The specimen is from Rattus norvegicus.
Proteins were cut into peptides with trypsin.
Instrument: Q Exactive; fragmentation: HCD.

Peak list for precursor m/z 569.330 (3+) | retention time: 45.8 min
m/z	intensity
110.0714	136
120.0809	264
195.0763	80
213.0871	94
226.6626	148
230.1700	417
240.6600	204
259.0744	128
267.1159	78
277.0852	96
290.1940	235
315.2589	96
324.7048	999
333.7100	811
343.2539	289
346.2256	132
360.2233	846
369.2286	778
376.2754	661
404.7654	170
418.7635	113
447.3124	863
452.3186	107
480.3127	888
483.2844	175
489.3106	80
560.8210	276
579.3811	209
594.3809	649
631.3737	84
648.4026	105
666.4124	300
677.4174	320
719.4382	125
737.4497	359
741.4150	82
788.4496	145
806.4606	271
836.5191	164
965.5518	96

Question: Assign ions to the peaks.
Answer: y1+ +K[+229.1629] = 376.2754 | y2+ +A = 447.3124 | y3+ +F = 594.3809 | y4+ +M[+15.9949] = 741.4150 | b1+ +[+229.1629]-L = 343.2539 | b2+ +H = 480.3127 | b2++ = 240.6600 | b3+ +V = 579.3811 | b3++ = 290.1940 | b4+ +S = 666.4124 | b4++ = 333.7100 | b5+ +A = 737.4497 | b5++ = 369.2286 | b6+ +V = 836.5191 | b6++ = 418.7635 | b7+ +E = 965.5518 | b7++ = 483.2844 | y4-CH4SO+ = 677.4174 | y5-CH4SO+ = 806.4606 | b4-H2O+ = 648.4026 | b4-H2O++ = 324.7048 | b5-H2O+ = 719.4382 | b5-H2O++ = 360.2233 | a1+ = 315.2589 | a2+ = 452.3186 | internal-EM[+15.9949]-H2O = 259.0744 | internal-EM[+15.9949] = 277.0852 | imm(H) = 110.0714 | imm(F) = 120.0809 | intact tag = 230.1700

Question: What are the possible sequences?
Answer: [+229.1629]-LHVSAVEM[+15.9949]FAK[+229.1629]
Probability: 99%